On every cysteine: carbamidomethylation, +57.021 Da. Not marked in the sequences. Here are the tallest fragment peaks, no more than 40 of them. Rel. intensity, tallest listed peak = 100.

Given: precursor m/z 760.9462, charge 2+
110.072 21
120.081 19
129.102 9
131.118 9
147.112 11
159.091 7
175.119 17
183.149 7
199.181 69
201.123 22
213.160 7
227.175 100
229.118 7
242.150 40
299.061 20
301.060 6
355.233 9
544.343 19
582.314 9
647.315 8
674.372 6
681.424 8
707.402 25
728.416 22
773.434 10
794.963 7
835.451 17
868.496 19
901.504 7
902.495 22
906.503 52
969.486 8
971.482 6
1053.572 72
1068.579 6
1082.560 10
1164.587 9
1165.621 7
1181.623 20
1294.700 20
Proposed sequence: ILLQFAQYGNILK [99%]
Formula: C73H117N17O18; Theoretical neutral mass: 1519.8762 Da; Bonds covered: 8 of 12; Observed mass: 1519.878 Da; Residues the ladder does not order: G9-L12
Ion assignments:
120.081 → imm. F
129.102 → y1-H2O
147.112 → y1
199.181 → a2
227.175 → b2
242.150 → internal-LQ
355.233 → internal-LLQ
544.343 → y5
707.402 → y6
835.451 → y7
906.503 → y8
1053.572 → y9
1164.587 → y10-NH3
1181.623 → y10
1294.700 → y11

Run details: The material is from Homo sapiens. Sample conditions: run type: fraction series; strain: MHCC97H; material: cells; health: hepatocellular carcinoma; method: Q Exactive, data-dependent LC-MS/MS; fraction: fraction 23. Spectra were acquired by HCD fragmentation.